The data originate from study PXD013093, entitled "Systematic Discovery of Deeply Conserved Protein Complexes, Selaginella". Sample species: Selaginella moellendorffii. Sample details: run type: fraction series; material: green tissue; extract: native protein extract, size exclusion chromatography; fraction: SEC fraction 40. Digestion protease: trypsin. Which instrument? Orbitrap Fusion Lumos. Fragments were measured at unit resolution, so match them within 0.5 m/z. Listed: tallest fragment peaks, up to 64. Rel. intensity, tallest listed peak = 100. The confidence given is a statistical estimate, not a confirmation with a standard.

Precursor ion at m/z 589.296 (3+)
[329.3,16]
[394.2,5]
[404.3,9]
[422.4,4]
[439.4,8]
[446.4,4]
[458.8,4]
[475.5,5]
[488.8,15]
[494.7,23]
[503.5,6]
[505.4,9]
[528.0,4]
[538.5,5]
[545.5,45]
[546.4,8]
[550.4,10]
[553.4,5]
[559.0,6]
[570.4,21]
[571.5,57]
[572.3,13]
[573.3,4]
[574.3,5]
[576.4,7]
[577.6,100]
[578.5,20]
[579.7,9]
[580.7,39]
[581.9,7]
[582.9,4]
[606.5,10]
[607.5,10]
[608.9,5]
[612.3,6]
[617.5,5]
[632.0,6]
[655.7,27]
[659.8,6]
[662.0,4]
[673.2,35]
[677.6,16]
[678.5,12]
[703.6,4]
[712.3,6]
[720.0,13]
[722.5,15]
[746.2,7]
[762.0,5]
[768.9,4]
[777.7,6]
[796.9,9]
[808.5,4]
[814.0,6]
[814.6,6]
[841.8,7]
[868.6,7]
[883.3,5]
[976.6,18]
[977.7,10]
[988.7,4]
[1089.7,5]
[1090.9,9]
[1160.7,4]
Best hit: GGPNLSDTAYIATTQTR 90%
Modifications: none
Elemental formula: C74H120N22O28
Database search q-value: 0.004
Marked peaks: 404.3 [y3], 422.4 [b5-NH3], 439.4 [b5], 488.8 [b10 2+], 505.4 [y4], 545.5 [b11 2+], 580.7 [b12 2+], 606.5 [y5], 673.2 [b14-H2O 2+], 677.6 [y6], 746.2 [b15 2+], 976.6 [b10], 977.7 [b10 13C], 1089.7 [b11], 1160.7 [b12]